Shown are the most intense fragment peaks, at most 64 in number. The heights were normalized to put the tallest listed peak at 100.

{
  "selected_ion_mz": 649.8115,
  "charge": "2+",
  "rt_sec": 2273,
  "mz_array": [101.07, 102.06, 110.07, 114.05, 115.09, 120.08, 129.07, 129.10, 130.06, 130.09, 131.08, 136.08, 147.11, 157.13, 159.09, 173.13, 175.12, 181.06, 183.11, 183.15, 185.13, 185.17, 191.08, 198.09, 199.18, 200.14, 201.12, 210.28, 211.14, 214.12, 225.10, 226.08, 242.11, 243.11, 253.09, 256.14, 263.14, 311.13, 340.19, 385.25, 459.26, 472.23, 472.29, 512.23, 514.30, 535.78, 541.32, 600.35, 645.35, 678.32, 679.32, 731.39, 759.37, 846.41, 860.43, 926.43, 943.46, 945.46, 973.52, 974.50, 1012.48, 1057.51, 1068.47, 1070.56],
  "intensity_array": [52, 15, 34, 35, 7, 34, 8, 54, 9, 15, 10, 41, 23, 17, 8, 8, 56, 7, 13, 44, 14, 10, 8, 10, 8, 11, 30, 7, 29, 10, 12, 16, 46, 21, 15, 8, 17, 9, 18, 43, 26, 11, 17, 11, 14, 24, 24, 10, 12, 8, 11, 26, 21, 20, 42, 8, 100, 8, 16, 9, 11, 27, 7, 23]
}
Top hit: [+42.0106]-AQNPSNMEPLR
Match confidence: 0.99
Mods: acetylation on the N-terminus; Theoretical neutral mass: 1297.6085 Da; Precursor mass error: -0.0 ppm; Explained intensity: 36%; Neutral mass: 1297.608 Da; Residues whose order the peaks leave open: N6-M7, P9-L10
Ion assignments: 943.46 y8, 175.12 y1, 101.07 imm Q, 242.11 b2, 385.25 y3, 114.05 b1, 1057.51 y9, 759.37 y6, 846.41 y7, 340.19 int EPL, 102.06 imm E, 514.30 y4, 472.23 y8^2, 214.12 a2, 926.43 y8-17

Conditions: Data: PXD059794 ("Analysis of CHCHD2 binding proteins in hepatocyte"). The sample was taken from Mus musculus. The study seeks proteins that bind CHCHD2 in liver cells. Human CHCHD2 was overexpressed in primary mouse hepatocytes by adenovirus, and lysates were immunoprecipitated with an anti-CHCHD2 antibody or with rabbit IgG as a control. Bound proteins were identified by proteomics. Sample details: material: primary hepatocytes; genotype: overexpression of human CHCHD2 (adenovirus); extract: co-immunoprecipitation eluate. Protease: trypsin. The measurements were made on Q Exactive HF.